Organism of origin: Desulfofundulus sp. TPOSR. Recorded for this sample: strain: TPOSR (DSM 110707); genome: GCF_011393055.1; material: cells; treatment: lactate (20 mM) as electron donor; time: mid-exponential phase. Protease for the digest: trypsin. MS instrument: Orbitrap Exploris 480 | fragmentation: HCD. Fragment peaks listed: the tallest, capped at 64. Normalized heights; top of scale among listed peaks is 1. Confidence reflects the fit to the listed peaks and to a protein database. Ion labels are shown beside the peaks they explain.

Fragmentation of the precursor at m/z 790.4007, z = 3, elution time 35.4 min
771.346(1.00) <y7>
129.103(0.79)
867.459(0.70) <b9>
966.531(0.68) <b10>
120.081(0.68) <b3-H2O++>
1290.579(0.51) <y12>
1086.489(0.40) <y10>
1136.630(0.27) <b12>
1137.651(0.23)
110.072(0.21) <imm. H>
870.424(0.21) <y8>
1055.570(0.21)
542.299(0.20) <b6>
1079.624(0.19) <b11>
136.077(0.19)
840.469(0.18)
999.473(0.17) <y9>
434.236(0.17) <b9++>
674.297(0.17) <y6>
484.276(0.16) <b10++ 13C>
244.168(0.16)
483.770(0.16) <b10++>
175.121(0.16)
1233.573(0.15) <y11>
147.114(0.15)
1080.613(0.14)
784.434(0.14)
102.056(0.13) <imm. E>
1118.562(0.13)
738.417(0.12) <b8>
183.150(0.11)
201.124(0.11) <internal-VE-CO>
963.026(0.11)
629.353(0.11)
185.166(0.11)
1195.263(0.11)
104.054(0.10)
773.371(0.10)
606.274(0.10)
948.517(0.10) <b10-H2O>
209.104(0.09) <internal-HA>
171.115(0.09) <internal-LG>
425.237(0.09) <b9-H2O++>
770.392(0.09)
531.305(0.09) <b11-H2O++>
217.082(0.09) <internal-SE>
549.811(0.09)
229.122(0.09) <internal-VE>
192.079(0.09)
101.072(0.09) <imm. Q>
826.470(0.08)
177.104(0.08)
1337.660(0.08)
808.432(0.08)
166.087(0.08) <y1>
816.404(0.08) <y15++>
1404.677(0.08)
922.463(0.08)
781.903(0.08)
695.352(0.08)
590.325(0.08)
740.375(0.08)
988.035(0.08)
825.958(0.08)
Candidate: KAGPSTPVEVLGFSEVPHAGDQF, probability 0.99
Mods: none; Mass error: +4.4 ppm; Protein match: Translation initiation factor IF-2 (infB, A0A1M6B4N7); Peptide ends: one end was not made by the enzyme